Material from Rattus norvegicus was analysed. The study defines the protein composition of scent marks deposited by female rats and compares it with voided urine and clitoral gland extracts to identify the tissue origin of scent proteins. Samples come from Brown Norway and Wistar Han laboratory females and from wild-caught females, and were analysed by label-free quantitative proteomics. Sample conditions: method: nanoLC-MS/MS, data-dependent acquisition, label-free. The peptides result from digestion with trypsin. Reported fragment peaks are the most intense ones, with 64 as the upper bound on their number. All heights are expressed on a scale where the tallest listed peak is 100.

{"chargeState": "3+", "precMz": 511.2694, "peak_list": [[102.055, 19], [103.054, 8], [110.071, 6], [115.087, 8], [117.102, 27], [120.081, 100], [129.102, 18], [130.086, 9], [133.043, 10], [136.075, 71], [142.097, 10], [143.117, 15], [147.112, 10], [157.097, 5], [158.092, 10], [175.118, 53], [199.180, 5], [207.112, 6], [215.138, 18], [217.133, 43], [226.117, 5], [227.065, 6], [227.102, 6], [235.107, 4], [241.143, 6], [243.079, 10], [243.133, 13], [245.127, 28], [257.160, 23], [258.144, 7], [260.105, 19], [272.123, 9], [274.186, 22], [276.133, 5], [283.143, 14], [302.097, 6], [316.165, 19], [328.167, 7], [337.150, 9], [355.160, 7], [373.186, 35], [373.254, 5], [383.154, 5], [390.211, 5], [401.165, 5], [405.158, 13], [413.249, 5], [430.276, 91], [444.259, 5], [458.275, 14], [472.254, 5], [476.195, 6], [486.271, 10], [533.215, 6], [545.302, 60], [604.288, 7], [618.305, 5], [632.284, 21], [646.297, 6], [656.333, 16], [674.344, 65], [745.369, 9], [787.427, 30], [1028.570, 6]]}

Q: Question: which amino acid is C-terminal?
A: Arginine (R)

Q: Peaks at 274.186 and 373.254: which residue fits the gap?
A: The observed gap, 99.068, agrees with the residue mass of valine (V), 99.068.

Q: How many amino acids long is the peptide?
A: It contains 14 residues.

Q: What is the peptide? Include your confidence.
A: VC[+57.0215]PFAGILEN[+0.9840]GVVR
How sure: high
Close rivals: none found

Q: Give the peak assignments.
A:
m/z 102.06: immonium E
m/z 120.08: immonium F
m/z 129.10: internal GV-CO
m/z 133.04: immonium C(cam)
m/z 157.10: internal GV
m/z 158.09: y1-NH3
m/z 175.12: y1
m/z 215.14: internal LE-CO
m/z 217.13: internal PF-CO
m/z 243.13: internal LE
m/z 245.13: internal PF
m/z 257.16: y2-NH3
m/z 260.11: b2
m/z 272.12: internal N[+0.9840]GV
m/z 274.19: y2
m/z 276.13: internal FAG
m/z 302.10: internal EN[+0.9840]G
m/z 316.17: internal PFA
m/z 373.19: internal PFAG
m/z 373.25: y3
m/z 401.17: internal EN[+0.9840]GV
m/z 405.16: internal C[+57.0215]PF
m/z 413.25: y4-NH3
m/z 430.28: y4
m/z 476.20: internal C[+57.0215]PFA
m/z 486.27: internal PFAGI
m/z 545.30: y5
m/z 604.29: a6
m/z 632.28: b6
m/z 656.33: y6-H2O
m/z 674.34: y6
m/z 745.37: b7
m/z 787.43: y7
m/z 1028.57: y10

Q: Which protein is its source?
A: Beta-2-glycoprotein 1 (Apoh, P26644), residues 35 to 48.

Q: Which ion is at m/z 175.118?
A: Peak m/z 175.118 -> y1: the last residue (R), charge 1+.

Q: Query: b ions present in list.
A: b2, b6 and b7.